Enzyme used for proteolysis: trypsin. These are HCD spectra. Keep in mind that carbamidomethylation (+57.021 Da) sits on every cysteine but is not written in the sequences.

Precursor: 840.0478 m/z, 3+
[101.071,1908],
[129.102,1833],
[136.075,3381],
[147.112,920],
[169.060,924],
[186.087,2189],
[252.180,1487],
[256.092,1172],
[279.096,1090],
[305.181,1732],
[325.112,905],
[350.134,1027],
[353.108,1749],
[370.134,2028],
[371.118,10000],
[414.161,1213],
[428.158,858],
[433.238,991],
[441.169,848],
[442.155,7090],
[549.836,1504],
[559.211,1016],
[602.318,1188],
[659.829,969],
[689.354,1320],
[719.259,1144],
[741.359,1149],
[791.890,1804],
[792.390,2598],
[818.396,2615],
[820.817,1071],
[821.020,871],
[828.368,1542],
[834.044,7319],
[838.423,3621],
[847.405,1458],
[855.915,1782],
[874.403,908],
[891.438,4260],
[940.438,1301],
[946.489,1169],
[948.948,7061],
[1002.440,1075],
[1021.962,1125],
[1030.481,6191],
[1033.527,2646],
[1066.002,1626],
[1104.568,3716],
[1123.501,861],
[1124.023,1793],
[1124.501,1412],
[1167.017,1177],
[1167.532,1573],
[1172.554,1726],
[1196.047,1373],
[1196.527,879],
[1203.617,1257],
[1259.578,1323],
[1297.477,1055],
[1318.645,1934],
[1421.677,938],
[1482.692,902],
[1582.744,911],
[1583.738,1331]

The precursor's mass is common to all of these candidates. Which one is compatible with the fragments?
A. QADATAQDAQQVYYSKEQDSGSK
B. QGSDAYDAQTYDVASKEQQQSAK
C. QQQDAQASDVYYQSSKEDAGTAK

B, namely QGSDAYDAQTYDVASKEQQQSAK.

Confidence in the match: 0.99
Fragment annotation:
a1: 101.071
y1-18: 129.102
imm(Y): 136.075
y1: 147.112
b2-17: 169.060
b2: 186.087
b3-17: 256.092
internal YD: 279.096
y3: 305.181
internal DAY: 350.134
b4-18: 370.134
b4-17: 371.118
y4: 433.238
b5-18: 441.169
b5-17: 442.155
y11^2: 602.318
y12^2: 659.829
y6: 689.354
b7-18: 719.259
y13^2: 741.359
y14^2: 791.890
y14^2 iso1: 792.390
y7: 818.396
p-18^3: 834.044
y15-17^2: 847.405
y15^2: 855.915
y16^2: 891.438
y17-17^2: 940.438
y8: 946.489
y17^2: 948.948
y18-17^2: 1021.962
y18^2: 1030.481
y9: 1033.527
y19^2: 1066.002
y10: 1104.568
y20^2: 1123.501
y21^2: 1167.017
y11: 1203.617
b12-18: 1297.477
y12: 1318.645
y14: 1582.744
y14 iso1: 1583.738